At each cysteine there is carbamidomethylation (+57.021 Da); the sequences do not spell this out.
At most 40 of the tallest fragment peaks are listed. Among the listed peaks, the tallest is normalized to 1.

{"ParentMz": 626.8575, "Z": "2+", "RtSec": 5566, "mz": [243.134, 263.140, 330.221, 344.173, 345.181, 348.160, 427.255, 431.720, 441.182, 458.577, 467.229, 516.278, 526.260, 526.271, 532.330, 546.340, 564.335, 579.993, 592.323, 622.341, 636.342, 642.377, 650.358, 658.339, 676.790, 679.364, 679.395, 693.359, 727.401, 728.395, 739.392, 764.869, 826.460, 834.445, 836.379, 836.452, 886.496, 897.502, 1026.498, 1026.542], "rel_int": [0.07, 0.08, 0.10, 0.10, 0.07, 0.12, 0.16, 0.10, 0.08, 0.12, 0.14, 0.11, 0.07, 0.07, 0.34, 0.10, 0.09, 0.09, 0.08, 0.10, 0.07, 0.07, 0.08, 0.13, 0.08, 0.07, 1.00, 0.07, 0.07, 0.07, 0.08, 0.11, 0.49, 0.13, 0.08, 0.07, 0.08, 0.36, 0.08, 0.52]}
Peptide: LLEAFFIRPF
Confidence: 0.99
Modified residues: none
Chemical formula: C64H93N13O13
Calculated monoisotopic mass: 1251.7016 Da
Precursor error: -0.9 ppm
Explained intensity: 53%
Bond coverage: 6 of 9
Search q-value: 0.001
Peptide ends: one end was not made by the enzyme
Peak annotations: y5+ = 679.395, y8+ = 1026.542, y6+ = 826.460, y7+ = 897.502, y4+ = 532.330, b4+ = 427.255, int. FFIR = 564.335, y2+ = 263.140, int. LE = 243.134

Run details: The biological source of the sample is Adineta vaga. Recorded for this sample: material: whole animal soluble protein extract. The digesting enzyme was trypsin. The data come from timsTOF Pro.